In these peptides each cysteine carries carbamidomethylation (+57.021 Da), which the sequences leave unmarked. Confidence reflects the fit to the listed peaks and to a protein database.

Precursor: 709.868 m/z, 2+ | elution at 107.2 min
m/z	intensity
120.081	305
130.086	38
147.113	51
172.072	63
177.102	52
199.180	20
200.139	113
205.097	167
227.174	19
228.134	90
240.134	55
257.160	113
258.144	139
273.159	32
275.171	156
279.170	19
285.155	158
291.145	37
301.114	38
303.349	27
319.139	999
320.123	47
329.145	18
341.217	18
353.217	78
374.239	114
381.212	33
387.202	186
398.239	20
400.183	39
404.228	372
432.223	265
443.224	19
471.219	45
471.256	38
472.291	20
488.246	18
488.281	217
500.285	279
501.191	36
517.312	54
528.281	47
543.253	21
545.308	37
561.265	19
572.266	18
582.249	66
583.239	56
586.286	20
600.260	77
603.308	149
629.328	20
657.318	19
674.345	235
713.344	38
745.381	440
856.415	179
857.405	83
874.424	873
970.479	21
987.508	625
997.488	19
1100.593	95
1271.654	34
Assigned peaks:
  147.113 y1
  275.171 y2
  374.239 y3
  488.281 y4
  603.308 y5
  874.424 y8
  987.508 y9
  1100.593 y10
  1271.654 y12
  205.097 b2
  319.139 b3
  432.223 b4
  545.308 b5
  674.345 b6
  745.381 b7
  130.086 y1-NH3
  257.160 y2-H2O
  258.144 y2-NH3
  471.256 y4-NH3
  586.286 y5-NH3
  856.415 y8-H2O
  857.405 y8-NH3
  970.479 y9-NH3
  528.281 b5-NH3
  657.318 b6-NH3
  177.102 a2
  291.145 a3
  404.228 a4
  517.312 a5
  172.072 internal GN
  199.180 internal LI-CO
  200.139 internal NL-CO
  227.174 internal LI
  228.134 internal NL
  285.155 internal GNL
  301.114 internal ADN
  329.145 internal DNV
  341.217 internal NLI
  398.239 internal GNLI
  400.183 internal ADNV
  120.081 F immonium
Call: FGNLIEAADNVQK
Confidence: almost certain
Alternative assignments: none in contention
Calculated monoisotopic mass: 1417.7201 Da; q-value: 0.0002; Residues the ladder does not order: none

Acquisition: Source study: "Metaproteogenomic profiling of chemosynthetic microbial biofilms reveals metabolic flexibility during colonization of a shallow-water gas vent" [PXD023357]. Sample details: organism: microbial mat metagenome (Epsilon- and Gammaproteobacteria); material: filamentous microbial biofilm; setting: shallow-water marine gas vent, about 3 m depth; extract: total protein, Laemmli buffer and urea, in-gel trypsin digest; method: label-free nanoLC-MS/MS, C18, Q Exactive HF, data-dependent acquisition. Proteins were digested with trypsin.